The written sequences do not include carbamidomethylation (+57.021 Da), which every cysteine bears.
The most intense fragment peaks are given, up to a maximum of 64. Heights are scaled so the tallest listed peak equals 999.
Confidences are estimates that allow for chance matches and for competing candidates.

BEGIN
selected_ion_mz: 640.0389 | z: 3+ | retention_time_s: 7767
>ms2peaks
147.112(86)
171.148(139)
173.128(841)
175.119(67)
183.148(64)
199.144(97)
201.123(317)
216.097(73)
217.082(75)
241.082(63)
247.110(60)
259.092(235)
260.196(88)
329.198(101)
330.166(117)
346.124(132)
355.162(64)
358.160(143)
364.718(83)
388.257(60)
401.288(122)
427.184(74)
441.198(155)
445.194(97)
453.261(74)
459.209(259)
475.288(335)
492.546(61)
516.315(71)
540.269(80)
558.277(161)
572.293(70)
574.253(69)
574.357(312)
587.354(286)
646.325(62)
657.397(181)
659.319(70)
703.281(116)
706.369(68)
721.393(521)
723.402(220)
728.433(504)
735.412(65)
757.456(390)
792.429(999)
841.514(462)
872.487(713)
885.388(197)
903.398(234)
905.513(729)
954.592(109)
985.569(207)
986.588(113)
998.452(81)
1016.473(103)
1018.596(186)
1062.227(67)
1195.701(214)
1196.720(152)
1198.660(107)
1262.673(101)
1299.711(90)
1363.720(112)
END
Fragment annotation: 175.119 -> y1, 401.288 -> y3, 516.315 -> y4, 587.354 -> y5, 757.456 -> y7, 872.487 -> y8, 985.569 -> y9, 1195.701 -> y11, 199.144 -> b2, 723.402 -> b7, 706.369 -> b7-17, 171.148 -> a2, 355.162 -> internal-PEQ
Proposed peptide: VVIGPEQPLIDGLADILR
P(correct): 99%
Modifications: none
Calculated monoisotopic mass: 1917.0935 Da
Mass error: +0.7 ppm
Backbone bonds with an ion: 9 of 17
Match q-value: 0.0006
Protein match: Phosphoribosylamine--glycine ligase (purD, P65895)
Protein positions: 67-84
Organism: Staphylococcus aureus
Precursor neutral mass: 1917.095 Da

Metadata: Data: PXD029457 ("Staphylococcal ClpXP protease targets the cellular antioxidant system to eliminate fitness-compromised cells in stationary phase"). Taxon: Staphylococcus aureus. Protease: trypsin. The mass spectrometer was Orbitrap Fusion Lumos.